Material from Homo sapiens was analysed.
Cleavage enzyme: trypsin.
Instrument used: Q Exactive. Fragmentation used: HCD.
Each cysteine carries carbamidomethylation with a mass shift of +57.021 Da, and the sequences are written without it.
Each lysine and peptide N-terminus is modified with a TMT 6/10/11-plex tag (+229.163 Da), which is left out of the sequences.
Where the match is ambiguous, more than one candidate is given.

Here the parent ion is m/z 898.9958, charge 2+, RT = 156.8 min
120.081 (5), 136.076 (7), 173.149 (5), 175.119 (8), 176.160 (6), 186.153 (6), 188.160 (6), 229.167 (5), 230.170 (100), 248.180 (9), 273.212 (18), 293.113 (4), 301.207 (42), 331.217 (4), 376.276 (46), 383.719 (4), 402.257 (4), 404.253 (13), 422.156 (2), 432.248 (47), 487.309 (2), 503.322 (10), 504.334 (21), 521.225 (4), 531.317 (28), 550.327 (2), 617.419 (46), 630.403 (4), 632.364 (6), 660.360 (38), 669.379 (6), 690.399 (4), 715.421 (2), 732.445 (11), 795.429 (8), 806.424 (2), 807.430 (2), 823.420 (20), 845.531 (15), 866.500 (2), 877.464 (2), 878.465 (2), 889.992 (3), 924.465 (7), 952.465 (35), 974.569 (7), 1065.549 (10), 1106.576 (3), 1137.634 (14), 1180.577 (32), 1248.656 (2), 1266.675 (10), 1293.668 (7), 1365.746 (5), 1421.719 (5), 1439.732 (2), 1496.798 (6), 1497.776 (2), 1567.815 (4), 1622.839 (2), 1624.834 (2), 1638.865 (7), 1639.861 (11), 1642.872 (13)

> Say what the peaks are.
{"136.076": "immonium Y", "230.170": "tag ion", "273.212": "a1", "293.113": "internal EY", "301.207": "b1", "376.276": "y1", "404.253": "a2", "422.156": "internal EYE", "432.248": "b2", "487.309": "y2-NH3", "503.322": "a3", "504.334": "y2", "521.225": "internal VEYE", "531.317": "b3", "617.419": "y3", "632.364": "a4", "660.360": "b4", "715.421": "y4-NH3", "732.445": "y4", "795.429": "a5", "823.420": "b5", "845.531": "y5", "889.992": "parent-H2O(2+)", "924.465": "a6", "952.465": "b6", "974.569": "y6", "1065.549": "b7", "1137.634": "y7", "1180.577": "b8", "1266.675": "y8", "1293.668": "b9", "1365.746": "y9", "1421.719": "b10", "1496.798": "y10"}

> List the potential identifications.
AMVEYEIDLQK [0.99]

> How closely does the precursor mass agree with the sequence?
Theory gives m/z 898.9971; the error is then -1.4 ppm.

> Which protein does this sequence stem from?
Poly [ADP-ribose] polymerase 1 (PARP1, P09874), residues 685 to 695.